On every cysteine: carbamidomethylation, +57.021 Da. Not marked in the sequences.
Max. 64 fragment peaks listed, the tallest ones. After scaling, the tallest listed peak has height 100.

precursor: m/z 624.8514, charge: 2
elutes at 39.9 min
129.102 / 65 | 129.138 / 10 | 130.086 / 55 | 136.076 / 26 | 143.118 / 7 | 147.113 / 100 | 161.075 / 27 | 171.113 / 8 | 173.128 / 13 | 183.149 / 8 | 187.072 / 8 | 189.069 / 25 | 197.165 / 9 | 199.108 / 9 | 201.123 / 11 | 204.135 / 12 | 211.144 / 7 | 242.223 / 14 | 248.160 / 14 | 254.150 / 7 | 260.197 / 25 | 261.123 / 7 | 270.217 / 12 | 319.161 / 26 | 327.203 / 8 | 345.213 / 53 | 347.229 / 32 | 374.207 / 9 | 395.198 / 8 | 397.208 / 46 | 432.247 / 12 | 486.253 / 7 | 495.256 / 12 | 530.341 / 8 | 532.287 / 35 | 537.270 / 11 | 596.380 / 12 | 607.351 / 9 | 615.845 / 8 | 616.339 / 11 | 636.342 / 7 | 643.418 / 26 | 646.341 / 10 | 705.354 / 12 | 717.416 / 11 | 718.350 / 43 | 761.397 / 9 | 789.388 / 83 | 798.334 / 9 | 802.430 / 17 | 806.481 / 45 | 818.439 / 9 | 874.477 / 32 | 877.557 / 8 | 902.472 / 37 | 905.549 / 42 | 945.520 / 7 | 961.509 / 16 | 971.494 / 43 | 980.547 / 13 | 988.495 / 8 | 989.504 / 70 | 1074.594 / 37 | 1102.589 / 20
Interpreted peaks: {"y1 +K": 147.113, "y2 +I": 260.197, "y3 +S": 347.229, "y7": 717.416, "y9 +LD": 945.520, "b4": 532.287, "b6 +GE": 718.350, "b7 +A": 789.388, "b7 2+": 395.198, "b8 +I": 902.472, "b9 +S": 989.504, "b9 2+": 495.256, "b10 +I": 1102.589, "y1-H2O": 129.102, "y1-NH3": 130.086, "b9-H2O": 971.494, "b9-H2O 2+": 486.253, "a7": 761.397, "a8": 874.477, "a9": 961.509, "a10": 1074.594, "precursor-H2O 2+": 615.845, "precursor-NH3 2+": 616.339, "internal IS-CO": 173.128, "internal GE": 187.072, "internal IS": 201.123}
Best hit: RFLDGEAISIK
How sure: very strong, 99%
Other candidates: none close
Molecular formula: C56H93N15O17 | Monoisotopic mass: 1247.6874 Da | Matched intensity: 57% | Backbone bonds with an ion: 7 of 10 | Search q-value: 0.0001 | Stretches of unproven order: R1-F2, L3-D4, G5-E6

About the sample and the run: The sample: organism: Metallosphaera javensis; material: whole cells; treatment: none (host monoculture). Proteins were digested with trypsin. The instrument was Orbitrap Exploris 480, and the fragmentation method was HCD.